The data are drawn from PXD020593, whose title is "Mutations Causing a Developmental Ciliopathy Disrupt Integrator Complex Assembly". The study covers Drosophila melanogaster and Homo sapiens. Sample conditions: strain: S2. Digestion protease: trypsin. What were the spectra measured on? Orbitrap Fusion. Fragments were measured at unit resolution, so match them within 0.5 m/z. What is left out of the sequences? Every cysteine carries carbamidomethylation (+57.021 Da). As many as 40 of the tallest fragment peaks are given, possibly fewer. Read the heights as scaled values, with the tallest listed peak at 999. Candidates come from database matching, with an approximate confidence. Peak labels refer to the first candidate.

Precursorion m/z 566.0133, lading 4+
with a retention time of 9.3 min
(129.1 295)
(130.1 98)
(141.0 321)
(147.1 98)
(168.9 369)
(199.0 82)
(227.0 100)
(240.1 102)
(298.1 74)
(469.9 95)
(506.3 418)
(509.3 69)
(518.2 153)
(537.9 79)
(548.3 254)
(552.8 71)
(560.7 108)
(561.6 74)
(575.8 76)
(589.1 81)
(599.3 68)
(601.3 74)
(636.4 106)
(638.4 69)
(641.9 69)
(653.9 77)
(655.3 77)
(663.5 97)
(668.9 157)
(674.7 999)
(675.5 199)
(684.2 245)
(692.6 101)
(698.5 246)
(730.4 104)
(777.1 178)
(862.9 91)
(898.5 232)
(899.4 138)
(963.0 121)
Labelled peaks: y20 3+ 674.7, b2 168.9, a2 141.0, y1-H2O 129.1, y21 3+ 698.5, y13 2+ 684.2, y18 2+ 898.5, y15 2+ 777.1, y15 3+ or y10-H2O 2+ 518.2, y19 2+ 963.0, b3 240.1, y1 147.1, y17 2+ 862.9, y5 2+ 298.1, a6 509.3, y18 3+ 599.3
Shortlist:
- APAPEAGDGKAENGSGEKMETSK, 99%
PTMs: none; Theoretical neutral mass: 2260.0278 Da; Cleavages seen: 9 of 22; Protein: Heat shock protein 27 (Hsp27, P02518); Protein positions: 191-213; Measured neutral mass: 2260.024 Da; Residues whose order the peaks leave open: A1-P2, G7-D8, G9-K10, A11-K18, M19-S22